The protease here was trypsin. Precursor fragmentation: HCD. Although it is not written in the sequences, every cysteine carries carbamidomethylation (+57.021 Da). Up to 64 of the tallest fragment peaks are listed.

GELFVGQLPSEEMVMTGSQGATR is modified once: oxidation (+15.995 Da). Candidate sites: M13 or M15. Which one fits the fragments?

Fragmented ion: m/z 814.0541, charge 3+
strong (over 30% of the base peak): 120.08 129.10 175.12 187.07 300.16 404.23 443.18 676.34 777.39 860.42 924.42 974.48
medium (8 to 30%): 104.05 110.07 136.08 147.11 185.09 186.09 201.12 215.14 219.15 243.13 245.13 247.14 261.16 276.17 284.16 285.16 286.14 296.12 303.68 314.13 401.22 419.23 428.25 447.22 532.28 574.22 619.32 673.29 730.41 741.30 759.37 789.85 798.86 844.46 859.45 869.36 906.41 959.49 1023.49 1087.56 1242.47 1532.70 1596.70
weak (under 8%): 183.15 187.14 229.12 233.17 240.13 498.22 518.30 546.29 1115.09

The site turns out to be M15: GELFVGQLPSEEMVM(ox)TGSQGATR. y9 at 924.42 and y10 at 1023.49 can be matched with the modification on M15, but not with it on M13.

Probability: 99%
Assignments: y8 at 777.39, y7 at 676.34, b3 at 300.16, y9 at 924.42, y9-CH4SO at 860.42, F immonium at 120.08, y1 at 175.12, int PSEE at 443.18, b2 at 187.07, y4 at 404.23, int GQ at 186.09, y10 at 1023.49, y10-CH4SO at 959.49, y6 at 619.32, int PSEEM at 574.22, b4 at 447.22, int VGQ at 285.16, b8 at 844.46, int FV-CO at 219.15, int PSE-H2O at 296.12, int LF at 261.16, y15 at 1596.70, int EL-CO at 215.14, int FV at 247.14, y15++ at 798.86, y2 at 276.17, y15-H2O++ at 789.85, a4 at 419.23, int PSEEMV at 673.29, M immonium at 104.05, int PS at 185.09, y5 at 532.28, int PSE at 314.13, y8-H2O at 759.37, y9-H2O at 906.41, y15-CH4SO at 1532.70, int EL at 243.13, int LF-CO at 233.17, b5 at 546.29, a5 at 518.30